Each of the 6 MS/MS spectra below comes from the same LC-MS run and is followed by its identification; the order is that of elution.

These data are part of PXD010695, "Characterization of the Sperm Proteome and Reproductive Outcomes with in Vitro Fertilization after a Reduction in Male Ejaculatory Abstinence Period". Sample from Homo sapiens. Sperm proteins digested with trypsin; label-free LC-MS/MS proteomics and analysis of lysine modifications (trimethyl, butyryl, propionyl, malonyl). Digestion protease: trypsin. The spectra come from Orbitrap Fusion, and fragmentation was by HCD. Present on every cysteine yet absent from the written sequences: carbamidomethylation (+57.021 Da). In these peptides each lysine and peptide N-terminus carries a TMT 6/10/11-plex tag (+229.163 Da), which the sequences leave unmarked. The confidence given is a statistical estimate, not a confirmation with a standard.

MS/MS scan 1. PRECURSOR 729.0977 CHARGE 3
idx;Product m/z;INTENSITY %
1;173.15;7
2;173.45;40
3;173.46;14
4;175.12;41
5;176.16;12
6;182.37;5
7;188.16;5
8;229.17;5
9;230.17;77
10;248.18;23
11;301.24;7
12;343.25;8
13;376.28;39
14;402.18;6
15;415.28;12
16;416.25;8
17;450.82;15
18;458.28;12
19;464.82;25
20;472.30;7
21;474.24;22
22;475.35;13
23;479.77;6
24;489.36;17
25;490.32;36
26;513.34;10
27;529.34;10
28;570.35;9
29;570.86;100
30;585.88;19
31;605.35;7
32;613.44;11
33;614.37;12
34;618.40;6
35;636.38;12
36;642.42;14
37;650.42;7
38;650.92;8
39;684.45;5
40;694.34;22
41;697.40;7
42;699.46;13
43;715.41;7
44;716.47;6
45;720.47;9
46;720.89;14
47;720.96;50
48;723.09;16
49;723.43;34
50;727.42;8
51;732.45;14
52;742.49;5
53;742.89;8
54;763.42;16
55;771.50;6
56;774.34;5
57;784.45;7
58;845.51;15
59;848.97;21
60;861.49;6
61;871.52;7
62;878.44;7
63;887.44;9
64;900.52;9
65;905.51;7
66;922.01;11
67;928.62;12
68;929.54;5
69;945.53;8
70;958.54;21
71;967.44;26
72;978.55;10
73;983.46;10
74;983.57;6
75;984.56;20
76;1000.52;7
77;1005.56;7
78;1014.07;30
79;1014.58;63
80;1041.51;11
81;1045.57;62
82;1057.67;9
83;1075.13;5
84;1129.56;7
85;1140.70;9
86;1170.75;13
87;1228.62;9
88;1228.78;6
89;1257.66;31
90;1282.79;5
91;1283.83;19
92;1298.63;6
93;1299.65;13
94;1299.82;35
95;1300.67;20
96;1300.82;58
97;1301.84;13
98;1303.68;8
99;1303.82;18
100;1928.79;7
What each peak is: 230.17 = tag ion; 343.25 = b1; 376.28 = y1; 415.28 = b3^2+; 464.82 = b4^2+; 472.30 = b2; 479.77 = y6^2+; 489.36 = y2; 513.34 = b5^2+; 570.86 = b6^2+; 614.37 = b7^2+; 618.40 = y3; 715.41 = y4-NH3; 723.09 = p-H2O^3+; 723.43 = p-NH3^3+; 727.42 = b9^2+; 732.45 = y4; 784.45 = b10^2+; 848.97 = b11^2+; 861.49 = y5; 905.51 = b12^2+; 922.01 = y12^2+; 928.62 = b4; 958.54 = y6; 1045.57 = y7; 1140.70 = b6; 1257.66 = y9
Sequences that fit:
- LEKVPDSPENELK [99%]
Elemental formula: C89[13C]12H168N19[15N]3O30
Precursor error: +4.7 ppm
Bond coverage: 12 of 12
Neutral mass: 2184.271 Da
Looks chimeric with: KEEVLILR (2+), giving 175.12 = y1; 613.44 = y5; 716.47 = b2; 742.49 = y6; 845.51 = b3; 871.52 = y7; 1057.67 = b5; 1170.75 = b6; 1283.83 = b7

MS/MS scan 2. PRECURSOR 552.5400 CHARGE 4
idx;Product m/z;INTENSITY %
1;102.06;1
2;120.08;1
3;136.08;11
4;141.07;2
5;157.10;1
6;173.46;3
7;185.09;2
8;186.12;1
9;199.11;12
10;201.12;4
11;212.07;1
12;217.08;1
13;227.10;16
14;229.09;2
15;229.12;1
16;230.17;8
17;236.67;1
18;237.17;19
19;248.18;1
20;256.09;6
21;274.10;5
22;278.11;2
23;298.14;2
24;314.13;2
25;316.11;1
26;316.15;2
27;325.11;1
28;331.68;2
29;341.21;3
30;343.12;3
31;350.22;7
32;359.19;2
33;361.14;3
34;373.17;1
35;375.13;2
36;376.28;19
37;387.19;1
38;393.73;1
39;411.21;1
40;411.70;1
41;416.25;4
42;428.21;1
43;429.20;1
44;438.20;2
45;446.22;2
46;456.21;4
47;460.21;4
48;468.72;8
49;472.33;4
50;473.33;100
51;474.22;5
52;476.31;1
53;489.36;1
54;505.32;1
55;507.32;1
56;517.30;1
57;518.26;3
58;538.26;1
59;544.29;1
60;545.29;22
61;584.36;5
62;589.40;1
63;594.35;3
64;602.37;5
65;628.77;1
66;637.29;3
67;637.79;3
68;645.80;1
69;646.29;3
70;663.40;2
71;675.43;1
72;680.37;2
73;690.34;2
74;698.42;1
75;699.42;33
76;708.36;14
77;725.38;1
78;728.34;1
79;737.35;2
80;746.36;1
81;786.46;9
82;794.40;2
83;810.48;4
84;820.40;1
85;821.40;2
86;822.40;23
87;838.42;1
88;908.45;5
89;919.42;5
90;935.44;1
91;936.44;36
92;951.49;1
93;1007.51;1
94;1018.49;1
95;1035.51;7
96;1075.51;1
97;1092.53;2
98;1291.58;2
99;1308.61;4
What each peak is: 102.06 = imm. E; 136.08 = imm. Y; 157.10 = internal VG; 185.09 = internal SP; 199.11 = internal PE-CO; 201.12 = internal LS; 217.08 = internal TD; 227.10 = internal PE; 229.09 = internal NN; 229.12 = internal DL; 230.17 = tag ion; 237.17 = y2^2+; 256.09 = internal GTD-H2O; 274.10 = internal GTD; 278.11 = internal YN; 298.14 = internal DLS-H2O; 314.13 = internal SPE; 316.15 = internal DLS; 341.21 = y4-H2O^2+; 350.22 = y4^2+; 373.17 = internal VGTD; 376.28 = y1; 387.19 = internal GTDL; 393.73 = y5^2+; 416.25 = b1; 473.33 = y2; 517.30 = a2; 545.29 = b2; 584.36 = y3-H2O; 602.37 = y3; 680.37 = a3; 690.34 = b3-H2O; 699.42 = y4; 708.36 = b3; 786.46 = y5; 794.40 = a4; 822.40 = b4; 908.45 = a5; 919.42 = b5-NH3; 936.44 = b5; 1007.51 = a6; 1018.49 = b6-NH3; 1035.51 = b6; 1075.51 = b7-NH3; 1092.53 = b7; 1291.58 = b9-NH3; 1308.61 = b9
Sequences that fit:
- WEYNNVGTDLSPEPK [99%]
Elemental formula: C94[13C]8H153N21[15N]2O31
Precursor error: -0.1 ppm
Bond coverage: 13 of 14
Neutral mass: 2206.131 Da

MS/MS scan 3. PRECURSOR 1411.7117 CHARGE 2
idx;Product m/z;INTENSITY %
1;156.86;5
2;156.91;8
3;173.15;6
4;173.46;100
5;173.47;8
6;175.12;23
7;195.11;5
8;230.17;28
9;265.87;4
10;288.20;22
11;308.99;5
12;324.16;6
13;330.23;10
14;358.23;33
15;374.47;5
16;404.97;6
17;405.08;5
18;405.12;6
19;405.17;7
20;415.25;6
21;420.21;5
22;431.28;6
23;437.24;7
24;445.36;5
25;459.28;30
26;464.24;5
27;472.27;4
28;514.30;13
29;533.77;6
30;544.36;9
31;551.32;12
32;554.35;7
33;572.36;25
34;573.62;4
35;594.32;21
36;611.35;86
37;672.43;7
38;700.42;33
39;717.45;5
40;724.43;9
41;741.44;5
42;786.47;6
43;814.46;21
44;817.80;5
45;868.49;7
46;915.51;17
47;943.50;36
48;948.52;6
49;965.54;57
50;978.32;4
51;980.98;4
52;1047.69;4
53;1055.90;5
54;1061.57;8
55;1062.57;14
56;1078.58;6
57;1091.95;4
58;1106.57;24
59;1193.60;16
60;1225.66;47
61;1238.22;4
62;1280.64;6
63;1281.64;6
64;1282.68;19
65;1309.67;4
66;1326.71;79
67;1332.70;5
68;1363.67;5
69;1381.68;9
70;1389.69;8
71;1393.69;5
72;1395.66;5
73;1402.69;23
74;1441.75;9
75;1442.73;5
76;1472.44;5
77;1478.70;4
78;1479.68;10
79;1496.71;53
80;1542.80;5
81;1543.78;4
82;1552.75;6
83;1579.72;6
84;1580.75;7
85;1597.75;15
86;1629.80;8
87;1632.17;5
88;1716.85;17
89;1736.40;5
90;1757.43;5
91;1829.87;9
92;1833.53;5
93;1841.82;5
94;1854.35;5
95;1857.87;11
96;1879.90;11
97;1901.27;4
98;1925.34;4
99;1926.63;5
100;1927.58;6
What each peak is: 175.12 = y1; 195.11 = internal PP; 230.17 = tag ion; 288.20 = y2; 324.16 = internal PPE; 330.23 = a1; 358.23 = b1; 405.17 = internal YPGS; 431.28 = a2; 437.24 = internal LPPE; 459.28 = b2; 514.30 = y4; 544.36 = a3; 554.35 = b3-H2O; 572.36 = b3; 594.32 = y5-NH3; 611.35 = y5; 672.43 = a4; 700.42 = b4; 724.43 = y6; 786.47 = a5; 814.46 = b5; 868.49 = y8; 915.51 = a6; 943.50 = b6; 948.52 = y9-NH3; 965.54 = y9; 1106.57 = b7; 1193.60 = b8; 1225.66 = y11; 1280.64 = b9; 1281.64 = b9 13C; 1309.67 = y12-NH3; 1326.71 = y12; 1363.67 = b10-H2O; 1381.68 = b10; 1402.69 = p-H2O^2+; 1478.70 = b11-H2O; 1479.68 = b11-NH3; 1496.71 = b11; 1597.75 = b12; 1629.80 = y15; 1716.85 = y16; 1829.87 = a14; 1857.87 = b14; 1879.90 = y17
Sequences that fit:
- QTLQNEYSSTDTPYPGSLPPELR [99%]
Elemental formula: C121[13C]4H193N30[15N]O43
Precursor error: +4.1 ppm
Bond coverage: 19 of 22
Neutral mass: 2821.409 Da

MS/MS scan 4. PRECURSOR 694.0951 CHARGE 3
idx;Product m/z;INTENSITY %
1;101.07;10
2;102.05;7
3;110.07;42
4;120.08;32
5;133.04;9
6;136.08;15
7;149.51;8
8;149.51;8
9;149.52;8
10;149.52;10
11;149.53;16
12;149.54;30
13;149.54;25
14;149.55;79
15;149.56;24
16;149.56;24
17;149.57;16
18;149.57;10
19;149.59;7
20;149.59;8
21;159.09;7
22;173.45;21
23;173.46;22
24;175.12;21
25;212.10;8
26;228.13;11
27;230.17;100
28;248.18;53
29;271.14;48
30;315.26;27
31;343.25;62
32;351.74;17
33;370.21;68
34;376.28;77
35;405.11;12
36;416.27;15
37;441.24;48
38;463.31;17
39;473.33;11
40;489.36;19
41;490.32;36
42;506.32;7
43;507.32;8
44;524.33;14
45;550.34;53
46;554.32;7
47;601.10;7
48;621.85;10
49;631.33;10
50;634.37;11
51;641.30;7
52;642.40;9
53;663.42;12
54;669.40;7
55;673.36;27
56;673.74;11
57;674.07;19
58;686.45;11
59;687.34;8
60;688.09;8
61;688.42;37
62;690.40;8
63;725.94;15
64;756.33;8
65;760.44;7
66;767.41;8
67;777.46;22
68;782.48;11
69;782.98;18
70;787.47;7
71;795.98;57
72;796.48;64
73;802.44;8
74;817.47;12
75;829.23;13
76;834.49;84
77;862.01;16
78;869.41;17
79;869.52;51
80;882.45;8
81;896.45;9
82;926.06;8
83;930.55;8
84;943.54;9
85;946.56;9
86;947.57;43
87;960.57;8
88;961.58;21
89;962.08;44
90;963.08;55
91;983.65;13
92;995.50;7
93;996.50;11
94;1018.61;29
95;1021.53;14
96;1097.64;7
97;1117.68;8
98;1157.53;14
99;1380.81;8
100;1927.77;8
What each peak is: 102.05 = imm. E; 110.07 = imm. H; 120.08 = imm. F; 230.17 = tag ion; 315.26 = a1; 343.25 = b1; 351.74 = y4^2+; 376.28 = y1; 416.27 = y5^2+; 490.32 = b2; 634.37 = y9^2+; 688.09 = p-H2O^3+; 688.42 = p-NH3^3+; 787.47 = y12-NH3^2+; 795.98 = y12^2+; 796.48 = y12^2+ 13C; 869.52 = y13^2+; 943.54 = y6-NH3; 960.57 = y6; 983.65 = b7; 1380.81 = y10
Sequences that fit:
- IFPLLGLHEEGLRK [98%]
Elemental formula: C92[13C]8H164N22[15N]2O23
Precursor error: +1.2 ppm
Bond coverage: 9 of 13
Neutral mass: 2079.263 Da

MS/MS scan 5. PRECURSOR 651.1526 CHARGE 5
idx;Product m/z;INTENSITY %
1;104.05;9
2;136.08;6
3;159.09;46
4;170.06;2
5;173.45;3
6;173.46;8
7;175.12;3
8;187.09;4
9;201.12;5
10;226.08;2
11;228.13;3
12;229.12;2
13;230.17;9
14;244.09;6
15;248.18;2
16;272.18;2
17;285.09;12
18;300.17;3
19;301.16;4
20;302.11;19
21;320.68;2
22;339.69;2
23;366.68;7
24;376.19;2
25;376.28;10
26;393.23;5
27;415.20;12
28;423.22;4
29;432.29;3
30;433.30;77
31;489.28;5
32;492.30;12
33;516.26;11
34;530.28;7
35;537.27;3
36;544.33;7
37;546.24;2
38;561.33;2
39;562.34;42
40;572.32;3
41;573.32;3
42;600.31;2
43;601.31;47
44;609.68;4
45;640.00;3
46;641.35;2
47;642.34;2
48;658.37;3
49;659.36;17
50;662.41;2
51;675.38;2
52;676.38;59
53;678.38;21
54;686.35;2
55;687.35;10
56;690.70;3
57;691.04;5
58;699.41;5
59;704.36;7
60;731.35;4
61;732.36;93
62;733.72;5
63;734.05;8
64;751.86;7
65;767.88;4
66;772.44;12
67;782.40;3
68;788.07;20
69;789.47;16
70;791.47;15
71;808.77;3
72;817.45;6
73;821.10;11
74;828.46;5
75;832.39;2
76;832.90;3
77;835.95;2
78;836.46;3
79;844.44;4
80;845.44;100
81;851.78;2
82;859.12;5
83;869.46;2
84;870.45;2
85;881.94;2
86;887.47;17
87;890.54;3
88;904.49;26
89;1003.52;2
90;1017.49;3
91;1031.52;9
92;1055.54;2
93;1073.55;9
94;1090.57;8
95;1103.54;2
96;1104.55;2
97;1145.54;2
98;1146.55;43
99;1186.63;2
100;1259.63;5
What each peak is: 136.08 = imm. Y; 159.09 = imm. W; 175.12 = y1; 230.17 = tag ion; 376.19 = y3; 393.23 = b1; 489.28 = y4; 492.30 = b2; 609.68 = y13^3+; 678.38 = b3; 690.70 = y15^3+; 691.04 = y15^3+ 13C; 699.41 = y6; 733.72 = y16^3+; 734.05 = y16^3+ 13C; 788.07 = y17^3+; 791.47 = b4; 808.77 = b15^3+; 821.10 = y18^3+; 828.46 = y7; 835.95 = y12^2+; 836.46 = y12^2+ 13C; 851.78 = b16^3+; 890.54 = b5
Sequences that fit:
- YVWLVYEQDRPLKCDEPILSNR [99%]
Elemental formula: C142[13C]8H233N35[15N]2O41S
Precursor error: +1.6 ppm
Bond coverage: 14 of 21
Neutral mass: 3250.727 Da

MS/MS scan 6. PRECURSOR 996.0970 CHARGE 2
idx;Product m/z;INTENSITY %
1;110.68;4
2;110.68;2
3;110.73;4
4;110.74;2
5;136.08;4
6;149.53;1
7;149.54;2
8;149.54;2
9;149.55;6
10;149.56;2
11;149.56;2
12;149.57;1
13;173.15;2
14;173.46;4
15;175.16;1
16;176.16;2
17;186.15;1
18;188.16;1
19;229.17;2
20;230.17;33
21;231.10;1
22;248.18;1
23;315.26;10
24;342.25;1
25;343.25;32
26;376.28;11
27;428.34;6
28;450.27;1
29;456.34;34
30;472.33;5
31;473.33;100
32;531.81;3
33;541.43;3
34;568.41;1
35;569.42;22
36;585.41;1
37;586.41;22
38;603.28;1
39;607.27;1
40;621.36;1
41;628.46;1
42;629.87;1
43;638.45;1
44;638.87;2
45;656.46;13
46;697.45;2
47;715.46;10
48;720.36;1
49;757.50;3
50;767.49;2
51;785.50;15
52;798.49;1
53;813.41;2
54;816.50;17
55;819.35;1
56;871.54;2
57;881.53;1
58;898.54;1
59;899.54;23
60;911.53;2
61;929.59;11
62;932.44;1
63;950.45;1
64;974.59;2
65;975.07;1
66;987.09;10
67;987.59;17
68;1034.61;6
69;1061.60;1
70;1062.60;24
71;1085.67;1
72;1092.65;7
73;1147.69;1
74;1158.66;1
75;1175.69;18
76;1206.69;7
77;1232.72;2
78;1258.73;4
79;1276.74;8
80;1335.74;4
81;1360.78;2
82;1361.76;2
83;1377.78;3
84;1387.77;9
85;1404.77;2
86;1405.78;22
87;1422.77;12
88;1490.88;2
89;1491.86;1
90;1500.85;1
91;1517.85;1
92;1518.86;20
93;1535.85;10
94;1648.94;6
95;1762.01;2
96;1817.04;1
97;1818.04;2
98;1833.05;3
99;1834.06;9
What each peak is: 136.08 = imm. Y; 230.17 = tag ion; 231.10 = internal TE; 315.26 = a1; 343.25 = b1; 376.28 = y1; 428.34 = a2; 456.34 = b2; 473.33 = y2; 541.43 = a3; 569.42 = b3; 586.41 = y3; 628.46 = a4; 638.45 = b4-H2O; 656.46 = b4; 697.45 = y4-H2O; 715.46 = y4; 757.50 = a5; 767.49 = b5-H2O; 785.50 = b5; 798.49 = y5-H2O; 816.50 = y5; 871.54 = a6; 881.53 = b6-H2O; 899.54 = b6; 929.59 = y6; 987.09 = p-H2O^2+; 987.59 = p-NH3^2+; 1034.61 = a7; 1062.60 = b7; 1092.65 = y7; 1147.69 = a8; 1158.66 = b8-NH3; 1175.69 = b8; 1206.69 = y8; 1258.73 = b9-H2O; 1276.74 = b9; 1335.74 = y9; 1377.78 = a10; 1387.77 = b10-H2O; 1404.77 = y10-H2O; 1405.78 = b10; 1422.77 = y10; 1490.88 = a11; 1500.85 = b11-H2O; 1517.85 = y11-H2O; 1518.86 = b11; 1535.85 = y11; 1648.94 = y12
Sequences that fit:
- LILSENYLTELPK [99%]
Elemental formula: C87[13C]8H157N17[15N]2O26
Precursor error: +1.9 ppm
Bond coverage: 12 of 12
Neutral mass: 1990.179 Da